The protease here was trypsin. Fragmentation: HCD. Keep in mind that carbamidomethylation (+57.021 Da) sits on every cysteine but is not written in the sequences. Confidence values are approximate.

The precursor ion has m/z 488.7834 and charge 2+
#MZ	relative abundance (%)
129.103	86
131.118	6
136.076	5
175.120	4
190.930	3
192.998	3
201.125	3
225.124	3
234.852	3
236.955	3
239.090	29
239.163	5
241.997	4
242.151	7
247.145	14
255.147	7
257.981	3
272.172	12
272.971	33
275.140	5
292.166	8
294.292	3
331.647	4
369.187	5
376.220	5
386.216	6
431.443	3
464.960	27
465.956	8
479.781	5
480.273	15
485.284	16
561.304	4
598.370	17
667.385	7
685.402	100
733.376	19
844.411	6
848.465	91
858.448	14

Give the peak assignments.
175.120 y1+; 272.172 y2+; 386.216 y3+; 485.284 y4+; 598.370 y5+; 685.402 y6+; 848.465 y7+; 292.166 b2+; 255.147 y2-NH3+; 369.187 y3-NH3+; 667.385 y6-H2O+; 275.140 b2-NH3+; 479.781 p-H2O++; 480.273 p-NH3++; 201.125 SI internal; 136.076 imm. Y

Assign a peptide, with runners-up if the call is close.
KYSIVNPR
Reliability: 0.99

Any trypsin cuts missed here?
1, C-terminal to K1.

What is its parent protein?
TATA box-binding protein-associated factor RNA polymerase I subunit A (TAF1A, Q15573), residues 442 to 449.

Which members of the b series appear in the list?
b2.